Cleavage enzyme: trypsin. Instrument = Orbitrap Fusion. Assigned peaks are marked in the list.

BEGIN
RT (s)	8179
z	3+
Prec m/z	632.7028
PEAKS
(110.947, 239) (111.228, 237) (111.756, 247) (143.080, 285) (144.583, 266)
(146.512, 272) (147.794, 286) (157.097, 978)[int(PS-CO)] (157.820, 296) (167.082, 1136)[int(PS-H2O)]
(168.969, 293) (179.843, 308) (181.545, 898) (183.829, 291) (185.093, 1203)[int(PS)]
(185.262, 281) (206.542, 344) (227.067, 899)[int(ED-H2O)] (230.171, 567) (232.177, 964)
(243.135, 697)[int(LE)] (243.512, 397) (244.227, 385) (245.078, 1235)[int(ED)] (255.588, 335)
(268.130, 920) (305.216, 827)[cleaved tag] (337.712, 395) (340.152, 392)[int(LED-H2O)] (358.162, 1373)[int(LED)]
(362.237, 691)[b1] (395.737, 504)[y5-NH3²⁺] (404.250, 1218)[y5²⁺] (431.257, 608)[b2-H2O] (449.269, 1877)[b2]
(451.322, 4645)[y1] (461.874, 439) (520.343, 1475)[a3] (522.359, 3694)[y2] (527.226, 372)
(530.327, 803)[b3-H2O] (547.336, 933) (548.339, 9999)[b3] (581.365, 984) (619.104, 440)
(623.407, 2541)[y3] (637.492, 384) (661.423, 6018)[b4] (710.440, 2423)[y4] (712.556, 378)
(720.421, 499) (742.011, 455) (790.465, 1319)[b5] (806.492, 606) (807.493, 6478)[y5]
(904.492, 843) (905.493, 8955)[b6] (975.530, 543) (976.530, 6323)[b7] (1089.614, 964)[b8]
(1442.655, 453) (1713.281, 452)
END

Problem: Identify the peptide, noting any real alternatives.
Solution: (+304.21)-GSVLEDAIPSTAK(+304.21) [99%]

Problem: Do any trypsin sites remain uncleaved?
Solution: No missed cleavages.

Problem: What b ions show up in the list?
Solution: b1, b2, b3, b4, b5, b6, b7 and b8.

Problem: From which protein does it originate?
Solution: Signal-induced proliferation-associated 1-like protein 1 (Sipa1l1, Q8C0T5), residues 549 to 561.

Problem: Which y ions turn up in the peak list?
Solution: y1, y2, y3, y4 and y5.